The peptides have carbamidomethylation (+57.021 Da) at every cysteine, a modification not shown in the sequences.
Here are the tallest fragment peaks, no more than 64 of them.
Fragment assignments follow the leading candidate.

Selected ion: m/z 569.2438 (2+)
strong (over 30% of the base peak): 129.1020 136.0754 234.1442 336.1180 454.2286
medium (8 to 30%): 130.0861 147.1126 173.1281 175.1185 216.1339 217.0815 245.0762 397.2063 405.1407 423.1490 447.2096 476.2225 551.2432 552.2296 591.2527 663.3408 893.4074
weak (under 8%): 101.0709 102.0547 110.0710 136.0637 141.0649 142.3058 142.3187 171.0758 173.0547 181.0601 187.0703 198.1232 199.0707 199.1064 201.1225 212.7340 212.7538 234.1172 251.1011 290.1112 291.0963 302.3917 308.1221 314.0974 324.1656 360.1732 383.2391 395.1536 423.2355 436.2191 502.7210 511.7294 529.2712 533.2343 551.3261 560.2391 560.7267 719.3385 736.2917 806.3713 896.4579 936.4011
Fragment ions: 175.12 is y1 +R | 476.22 is y3 +WD | 591.25 is y4 +D | 719.34 is y5 +K | 360.17 is y5++ | 806.37 is y6 +S | 893.41 is y7 +S | 447.21 is y7++ | 511.73 is y8++ +E | 245.08 is b2 +DE | 502.72 is y8-H2O++ | 314.10 is b3-H2O | 217.08 is a2 | 560.24 is prec-H2O++ | 560.73 is prec-NH3++ | 102.05 is immonium E
Proposed peptide: DESSKDWDR
Confidence: firm, 99%
Other candidates: none close
PTMs: none | Chemical formula: C46H68N14O20 | Calculated mass: 1136.4734 Da | Precursor mass error: -0.3 ppm | Bonds covered: 7 of 8 | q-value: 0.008 | Residues whose order the peaks leave open: W7-D8

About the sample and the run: The study's record names Mus musculus and Rattus norvegicus. Sample conditions: material: brain membrane fraction; treatment: none (input membranes); method: Q Exactive HF-X, HCD top25. enzyme=trypsin. Fragmentation type: HCD.